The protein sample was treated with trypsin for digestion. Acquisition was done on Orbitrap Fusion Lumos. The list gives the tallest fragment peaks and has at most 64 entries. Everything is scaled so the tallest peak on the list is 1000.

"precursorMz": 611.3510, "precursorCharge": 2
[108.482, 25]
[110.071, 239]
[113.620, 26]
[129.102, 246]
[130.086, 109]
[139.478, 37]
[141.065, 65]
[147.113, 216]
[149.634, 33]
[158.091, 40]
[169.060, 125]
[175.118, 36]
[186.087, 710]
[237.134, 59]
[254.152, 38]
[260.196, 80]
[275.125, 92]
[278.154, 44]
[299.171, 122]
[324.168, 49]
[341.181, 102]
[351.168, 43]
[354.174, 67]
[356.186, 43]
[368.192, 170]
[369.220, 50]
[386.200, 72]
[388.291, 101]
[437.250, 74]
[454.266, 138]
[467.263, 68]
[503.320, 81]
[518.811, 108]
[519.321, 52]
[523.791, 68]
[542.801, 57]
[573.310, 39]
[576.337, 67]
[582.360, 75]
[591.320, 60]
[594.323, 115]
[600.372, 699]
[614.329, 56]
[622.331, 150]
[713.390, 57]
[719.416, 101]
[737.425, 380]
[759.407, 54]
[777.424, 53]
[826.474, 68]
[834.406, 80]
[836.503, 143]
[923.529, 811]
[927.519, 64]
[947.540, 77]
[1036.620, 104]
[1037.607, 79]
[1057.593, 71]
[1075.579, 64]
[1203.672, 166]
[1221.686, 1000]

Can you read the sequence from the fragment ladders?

The precursor, m/z 611.3510 with charge state 2+, has neutral mass 1220.687 Da.

Starting from water plus a proton (19.018), the y series reads from the C-terminus:
y1 147.113: +128.095 = K
y2 260.196: +113.083 = L/I
y3 388.291: +128.095 = K
y4 503.320: +115.029 = D
y5 600.372: +97.052 = P
y6 737.425: +137.053 = H
y7 836.503: +99.078 = V
y8 923.529: +87.026 = S
y9 1036.620: +113.091 = L/I
Step from the final y ion to the whole peptide (MH+): 185.07 = maybe A + N, or G + Q; order not shown

b series, N-terminal end first, starting from the mass of a proton (1.007):
b2 186.087: +185.080 = maybe A + N, or G + Q; order not shown
b3 299.171: +113.084 = L/I
b4 386.200: +87.029 = S
b6 622.331: +236.131 = maybe H + V; order not shown
b8 834.406: +212.075 = maybe D + P; order not shown
b10 1075.579: +241.173 = maybe K + L/I; order not shown
The whole peptide (MH+ - H2O) lies 128.11 above the last b ion, matching K

What the steps support is [185.080]LSVHPDKLK; they leave the rest open. Mass does not tell L from I, so L stands for either.

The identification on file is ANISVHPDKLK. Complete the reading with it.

AN weighs 185.080, for the gap of 185.080.
Peptide mass: 1220.688 Da (calculated).

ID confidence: 0.99
Labelled peaks: 110.071: immonium H, 129.102: y1-H2O, 130.086: y1-NH3, 147.113: y1, 158.091: a2, 169.060: b2-NH3, 186.087: b2, 237.134: VH internal, 260.196: y2, 299.171: b3, 324.168: SVH internal, 341.181: PDK internal, 368.192: b4-H2O, 369.220: y6^2, 386.200: b4, 388.291: y3, 437.250: ISVH internal, 454.266: PDKL internal, 467.263: b5-H2O, 503.320: y4, 518.811: y9^2, 582.360: y5-H2O, 600.372: y5, 622.331: b6, 719.416: y6-H2O, 737.425: y6, 834.406: b8, 836.503: y7, 923.529: y8, 1036.620: y9, 1075.579: b10, 1221.686: parent